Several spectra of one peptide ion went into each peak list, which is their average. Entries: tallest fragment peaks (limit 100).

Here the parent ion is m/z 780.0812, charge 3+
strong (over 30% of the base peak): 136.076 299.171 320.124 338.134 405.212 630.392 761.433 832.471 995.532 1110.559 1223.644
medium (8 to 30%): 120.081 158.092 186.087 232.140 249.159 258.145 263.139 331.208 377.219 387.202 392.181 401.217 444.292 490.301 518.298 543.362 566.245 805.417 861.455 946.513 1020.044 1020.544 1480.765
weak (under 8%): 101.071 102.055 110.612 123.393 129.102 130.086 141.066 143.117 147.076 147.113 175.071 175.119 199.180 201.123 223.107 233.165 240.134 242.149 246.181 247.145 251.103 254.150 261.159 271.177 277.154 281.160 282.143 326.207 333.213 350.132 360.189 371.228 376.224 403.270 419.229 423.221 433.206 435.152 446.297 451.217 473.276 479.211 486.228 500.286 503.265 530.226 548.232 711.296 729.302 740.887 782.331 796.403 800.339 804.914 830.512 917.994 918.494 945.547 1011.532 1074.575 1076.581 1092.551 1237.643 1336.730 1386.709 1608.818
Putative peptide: N(+0.98)ALFGIIQGSVYEDLRDISVK [99%]
Matched intensity: 23%; Protein: Queuine tRNA-ribosyltransferase (tgt, P0A847); Position in protein: 180-200; Taxon: Escherichia coli; Order not fixed by the main ion series: N1-A2, G9-S10, L15-D17
Fragment annotation:
  101.071 immonium Q
  102.055 immonium E
  120.081 immonium F
  129.102 y1-H2O
  130.086 y1-NH3
  136.076 immonium Y
  147.113 y1
  246.181 y2
  282.143 b3-H2O
  333.213 y3
  446.297 y4
  473.276 y8 2+
  486.228 b5-H2O
  740.887 y13 2+
  796.403 y14-NH3 2+
  804.914 y14 2+
  805.417 y14 2+ isotope
  830.512 y7
  861.455 y15 2+
  917.994 y16 2+
  918.494 y16 2+ isotope
  945.547 y8
  946.513 y17 2+
  1011.532 y18-NH3 2+
  1020.044 y18 2+
  1020.544 y18 2+ isotope
  1074.575 y9
  1076.581 y19 2+
  1237.643 y10
  1336.730 y11
  1480.765 y13
  1608.818 y14

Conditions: The sample comes from Escherichia coli. The experiment used HCD for fragmentation.